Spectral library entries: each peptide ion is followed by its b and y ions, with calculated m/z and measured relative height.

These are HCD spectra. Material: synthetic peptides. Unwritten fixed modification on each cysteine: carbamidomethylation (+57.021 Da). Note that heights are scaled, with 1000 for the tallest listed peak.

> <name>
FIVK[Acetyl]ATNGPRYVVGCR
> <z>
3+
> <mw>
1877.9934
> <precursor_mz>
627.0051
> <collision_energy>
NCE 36
    mass=175.119, rel=90, ion=y1
    mass=261.160, rel=160, ion=b2
    mass=392.171, rel=20, ion=y3
    mass=491.239, rel=50, ion=y4
    mass=532.277, rel=40, ion=y9++
    mass=589.298, rel=50, ion=y10++
    mass=590.308, rel=40, ion=y5
    mass=639.822, rel=120, ion=y11++
    mass=675.341, rel=500, ion=y12++
    mass=753.371, rel=20, ion=y6
    mass=760.394, rel=660, ion=y13++
    mass=809.928, rel=1000, ion=y14++
    mass=866.470, rel=90, ion=y15++

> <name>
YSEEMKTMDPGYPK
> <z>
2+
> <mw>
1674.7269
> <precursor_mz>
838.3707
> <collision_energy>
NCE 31
    mass=147.113, rel=60, ion=y1
    mass=244.166, rel=680, ion=y2
    mass=251.103, rel=40, ion=b2
    mass=380.145, rel=30, ion=b3
    mass=407.229, rel=50, ion=y3
    mass=464.250, rel=20, ion=y4
    mass=509.188, rel=100, ion=b4
    mass=561.303, rel=1000, ion=y5
    mass=640.228, rel=50, ion=b5
    mass=676.330, rel=30, ion=y6
    mass=713.323, rel=30, ion=y12++
    mass=756.839, rel=60, ion=y13++
    mass=768.323, rel=40, ion=b6
    mass=807.371, rel=40, ion=y7
    mass=869.371, rel=50, ion=b7
    mass=908.418, rel=130, ion=y8
    mass=1000.411, rel=20, ion=b8
    mass=1036.513, rel=80, ion=y9
    mass=1115.438, rel=420, ion=b9
    mass=1167.554, rel=70, ion=y10
    mass=1269.513, rel=60, ion=b11
    mass=1296.596, rel=20, ion=y11
    mass=1432.576, rel=140, ion=b12

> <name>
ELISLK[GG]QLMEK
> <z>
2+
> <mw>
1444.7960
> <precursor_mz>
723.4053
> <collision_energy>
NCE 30
    mass=147.113, rel=120, ion=y1
    mass=243.134, rel=640, ion=b2
    mass=276.155, rel=140, ion=y2
    mass=356.218, rel=90, ion=b3
    mass=443.250, rel=100, ion=b4
    mass=445.742, rel=40, ion=y6++
    mass=502.284, rel=90, ion=y7++
    mass=520.280, rel=140, ion=y4
    mass=545.800, rel=230, ion=y8++
    mass=556.334, rel=40, ion=b5
    mass=602.342, rel=320, ion=y9++
    mass=648.339, rel=230, ion=y5
    mass=658.884, rel=30, ion=y10++
    mass=798.472, rel=30, ion=b6
    mass=890.476, rel=460, ion=y6
    mass=926.531, rel=20, ion=b7
    mass=1003.560, rel=230, ion=y7
    mass=1039.615, rel=30, ion=b8
    mass=1090.593, rel=1000, ion=y8
    mass=1170.655, rel=20, ion=b9
    mass=1203.677, rel=220, ion=y9
    mass=1299.698, rel=20, ion=b10

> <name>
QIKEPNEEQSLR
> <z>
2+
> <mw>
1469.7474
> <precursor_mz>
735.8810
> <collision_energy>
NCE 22
    mass=175.119, rel=33, ion=y1
    mass=242.150, rel=133, ion=b2
    mass=370.245, rel=67, ion=b3
    mass=499.287, rel=300, ion=b4
    mass=551.262, rel=33, ion=y9++
    mass=615.310, rel=600, ion=y10++
    mass=632.336, rel=100, ion=y5
    mass=671.852, rel=67, ion=y11++
    mass=972.474, rel=1000, ion=y8
    mass=1101.517, rel=400, ion=y9
    mass=1229.612, rel=267, ion=y10

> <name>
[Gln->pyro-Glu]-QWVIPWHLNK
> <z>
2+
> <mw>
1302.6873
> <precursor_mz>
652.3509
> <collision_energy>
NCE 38
    mass=147.113, rel=100, ion=y1
    mass=261.156, rel=260, ion=y2
    mass=298.119, rel=570, ion=b2
    mass=374.240, rel=200, ion=y3
    mass=397.187, rel=440, ion=b3
    mass=397.719, rel=190, ion=y6++
    mass=454.261, rel=10, ion=y7++
    mass=510.271, rel=10, ion=b4
    mass=511.299, rel=670, ion=y4
    mass=697.378, rel=210, ion=y5
    mass=794.431, rel=1000, ion=y6
    mass=907.515, rel=90, ion=y7

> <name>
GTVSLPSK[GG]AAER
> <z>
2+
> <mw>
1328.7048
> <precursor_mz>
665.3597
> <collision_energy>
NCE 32
    mass=159.076, rel=20, ion=b2
    mass=175.119, rel=30, ion=y1
    mass=258.145, rel=20, ion=b3
    mass=345.177, rel=60, ion=b4
    mass=375.199, rel=10, ion=y3
    mass=436.733, rel=210, ion=y7++
    mass=446.236, rel=30, ion=y4
    mass=493.275, rel=30, ion=y8++
    mass=688.374, rel=20, ion=y5
    mass=775.406, rel=50, ion=y6
    mass=872.458, rel=1000, ion=y7
    mass=985.543, rel=80, ion=y8
    mass=1072.575, rel=160, ion=y9
    mass=1171.643, rel=20, ion=y10

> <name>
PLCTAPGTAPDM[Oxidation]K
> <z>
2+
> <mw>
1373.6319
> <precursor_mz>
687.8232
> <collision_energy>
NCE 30
    mass=147.113, rel=60, ion=y1
    mass=211.144, rel=300, ion=b2
    mass=294.148, rel=220, ion=y2
    mass=371.175, rel=340, ion=b3
    mass=409.175, rel=10, ion=y3
    mass=416.697, rel=20, ion=y8++
    mass=472.222, rel=120, ion=b4
    mass=506.228, rel=440, ion=y4
    mass=543.260, rel=220, ion=b5
    mass=577.265, rel=110, ion=y5
    mass=582.755, rel=70, ion=y11++
    mass=678.313, rel=70, ion=y6
    mass=735.334, rel=60, ion=y7
    mass=798.381, rel=20, ion=b8
    mass=832.387, rel=1000, ion=y8
    mass=869.419, rel=60, ion=b9
    mass=903.424, rel=190, ion=y9
    mass=1004.472, rel=180, ion=y10
    mass=1081.498, rel=40, ion=b11
    mass=1164.502, rel=240, ion=y11
    mass=1277.586, rel=40, ion=y12

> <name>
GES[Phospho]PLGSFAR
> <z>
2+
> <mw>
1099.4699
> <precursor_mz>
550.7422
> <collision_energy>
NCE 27
    mass=175.119, rel=60, ion=y1
    mass=187.071, rel=130, ion=b2
    mass=246.156, rel=50, ion=y2
    mass=354.070, rel=320, ion=b3
    mass=374.211, rel=410, ion=y7++
    mass=393.224, rel=100, ion=y3
    mass=457.710, rel=50, ion=y8++
    mass=480.257, rel=130, ion=y4
    mass=537.278, rel=1000, ion=y5
    mass=564.207, rel=20, ion=b5
    mass=650.362, rel=270, ion=y6
    mass=747.415, rel=760, ion=y7
    mass=914.413, rel=70, ion=y8

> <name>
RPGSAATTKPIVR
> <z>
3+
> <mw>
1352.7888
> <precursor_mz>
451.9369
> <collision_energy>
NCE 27
    mass=175.119, rel=50, ion=y1
    mass=242.666, rel=170, ion=y4++
    mass=270.648, rel=10, ion=b6++
    mass=274.187, rel=20, ion=y2
    mass=306.713, rel=50, ion=y5++
    mass=321.172, rel=20, ion=b7++
    mass=357.237, rel=20, ion=y6++
    mass=387.271, rel=30, ion=y3
    mass=407.761, rel=30, ion=y7++
    mass=435.743, rel=20, ion=b9++
    mass=469.252, rel=60, ion=b5
    mass=484.324, rel=1000, ion=y4
    mass=540.289, rel=110, ion=b6
    mass=590.346, rel=20, ion=b12++
    mass=599.351, rel=50, ion=y12++
    mass=612.419, rel=70, ion=y5
    mass=641.337, rel=120, ion=b7
    mass=713.467, rel=50, ion=y6
    mass=742.384, rel=230, ion=b8
    mass=814.515, rel=20, ion=y7
    mass=870.479, rel=50, ion=b9

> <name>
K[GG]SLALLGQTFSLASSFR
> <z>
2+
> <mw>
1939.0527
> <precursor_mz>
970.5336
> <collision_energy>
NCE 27
    mass=175.119, rel=40, ion=y1
    mass=322.187, rel=20, ion=y2
    mass=330.177, rel=70, ion=b2
    mass=409.219, rel=50, ion=y3
    mass=443.261, rel=170, ion=b3
    mass=496.251, rel=90, ion=y4
    mass=514.298, rel=210, ion=b4
    mass=567.289, rel=140, ion=y5
    mass=627.382, rel=340, ion=b5
    mass=680.373, rel=50, ion=y6
    mass=740.466, rel=450, ion=b6
    mass=767.405, rel=110, ion=y7
    mass=797.488, rel=70, ion=b7
    mass=914.473, rel=140, ion=y8
    mass=925.547, rel=110, ion=b8
    mass=1015.521, rel=240, ion=y9
    mass=1026.594, rel=60, ion=b9
    mass=1143.579, rel=180, ion=y10
    mass=1173.663, rel=40, ion=b10
    mass=1200.601, rel=1000, ion=y11
    mass=1260.695, rel=20, ion=b11
    mass=1313.685, rel=590, ion=y12
    mass=1373.779, rel=40, ion=b12
    mass=1426.769, rel=370, ion=y13
    mass=1444.816, rel=30, ion=b13
    mass=1497.806, rel=270, ion=y14
    mass=1610.890, rel=120, ion=y15
    mass=1697.922, rel=30, ion=y16